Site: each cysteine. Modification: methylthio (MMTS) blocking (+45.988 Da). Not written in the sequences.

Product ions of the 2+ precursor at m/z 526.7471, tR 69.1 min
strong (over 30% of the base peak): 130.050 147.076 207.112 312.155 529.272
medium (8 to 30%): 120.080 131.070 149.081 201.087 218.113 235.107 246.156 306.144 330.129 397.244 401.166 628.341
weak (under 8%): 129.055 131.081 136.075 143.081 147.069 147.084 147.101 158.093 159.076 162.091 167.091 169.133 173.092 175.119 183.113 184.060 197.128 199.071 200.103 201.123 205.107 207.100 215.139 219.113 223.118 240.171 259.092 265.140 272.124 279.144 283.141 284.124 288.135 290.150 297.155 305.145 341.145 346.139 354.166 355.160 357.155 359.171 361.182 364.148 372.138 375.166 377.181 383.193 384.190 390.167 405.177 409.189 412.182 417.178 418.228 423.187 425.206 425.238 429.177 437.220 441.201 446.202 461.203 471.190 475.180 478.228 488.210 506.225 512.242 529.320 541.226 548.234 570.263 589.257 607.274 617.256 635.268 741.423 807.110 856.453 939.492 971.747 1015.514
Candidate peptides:
1. SFAAEEISAQ [firm, 99%]
Modified residues: none
Molecular formula: C45H69N11O18
Precursor error: -2.4 ppm
Share of listed intensity explained: 56%
Bonds covered: 8 of 9
Cleavage: one end was not made by the enzyme
Peak annotations:
| m/z | ion |
|---|---|
| 147.076 | y1 |
| 218.113 | y2 |
| 305.145 | y3 |
| 418.228 | y4 |
| 235.107 | b2 |
| 306.144 | b3 |
| 377.181 | b4 |
| 506.225 | b5 |
| 635.268 | b6 |
| 130.050 | y1-NH3 |
| 200.103 | y2-H2O |
| 201.087 | y2-NH3 |
| 288.135 | b3-H2O |
| 359.171 | b4-H2O |
| 488.210 | b5-H2O |
| 617.256 | b6-H2O |
| 207.112 | a2 |
| 478.228 | a5 |
| 607.274 | a6 |
| 131.081 | int(SA-CO) |
| 143.081 | int(AA) |
| 159.076 | int(SA) |
| 183.113 | int(IS-H2O) |
| 201.123 | int(IS) |
| 219.113 | int(FA) |
| 259.092 | int(EE) |
| 272.124 | int(AAE) |
| 290.150 | int(FAA) |
| 330.129 | int(AEE) |
| 401.166 | int(AAEE) |
| 120.080 | imm F |

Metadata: Source organism: Marchantia polymorpha. Enzyme: trypsin. Fragmentation was carried out by HCD, with Orbitrap Exploris 480 as the instrument.